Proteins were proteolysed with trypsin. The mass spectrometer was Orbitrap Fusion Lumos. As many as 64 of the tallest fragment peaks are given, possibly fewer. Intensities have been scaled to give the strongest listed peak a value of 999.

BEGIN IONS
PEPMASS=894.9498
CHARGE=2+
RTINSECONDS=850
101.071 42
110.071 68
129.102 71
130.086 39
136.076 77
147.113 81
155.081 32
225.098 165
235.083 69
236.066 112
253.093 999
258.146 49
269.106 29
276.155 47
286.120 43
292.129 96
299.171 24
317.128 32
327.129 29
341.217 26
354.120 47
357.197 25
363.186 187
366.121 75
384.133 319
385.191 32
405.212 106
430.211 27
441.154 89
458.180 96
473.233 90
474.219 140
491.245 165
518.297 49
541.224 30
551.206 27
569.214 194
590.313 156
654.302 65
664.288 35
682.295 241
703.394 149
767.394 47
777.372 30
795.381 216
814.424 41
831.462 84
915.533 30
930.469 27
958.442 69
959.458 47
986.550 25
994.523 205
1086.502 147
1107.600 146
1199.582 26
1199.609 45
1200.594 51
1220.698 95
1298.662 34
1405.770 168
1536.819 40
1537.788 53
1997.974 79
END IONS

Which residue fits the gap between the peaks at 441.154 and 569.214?
The gap equals 128.060 and corresponds to glutamine (Q), which has a residue mass of 128.059.

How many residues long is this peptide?
Length: 15 residues.

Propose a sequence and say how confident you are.
DHMGQLLYQLVQSEK (confident, 99%)

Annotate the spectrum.
101.071  imm Q
110.071  imm H
129.102  y(1)-18
130.086  y(1)-17
136.076  imm Y
147.113  y(1)
225.098  a(2)
235.083  b(2)-18
253.093  b(2)
258.146  y(2)-18
269.106  int(HM)
276.155  y(2)
292.129  int(YQ)
299.171  int(GQL)
317.128  int(MGQ)
341.217  int(QLV)
363.186  y(3)
366.121  b(3)-18
384.133  b(3)
405.212  int(LYQ)
430.211  int(MGQL)
441.154  b(4)
473.233  y(4)-18
474.219  y(4)-17
491.245  y(4)
518.297  int(QLLY)
551.206  b(5)-18
569.214  b(5)
590.313  y(5)
654.302  a(6)
664.288  b(6)-18
682.295  b(6)
703.394  y(6)
777.372  b(7)-18
795.381  b(7)
814.424  y(7)-17
831.462  y(7)
958.442  b(8)
994.523  y(8)
1086.502  b(9)
1107.600  y(9)
1199.582  b(10)
1220.698  y(10)
1298.662  b(11)
1405.770  y(12)
1536.819  y(13)

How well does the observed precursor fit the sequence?
Expected m/z 894.9511; deviation -1.4 ppm.

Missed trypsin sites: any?
Missed cleavages: none.

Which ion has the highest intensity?
Identity of m/z 253.093: b(2) - the first 2 residues (DH), charge 1+.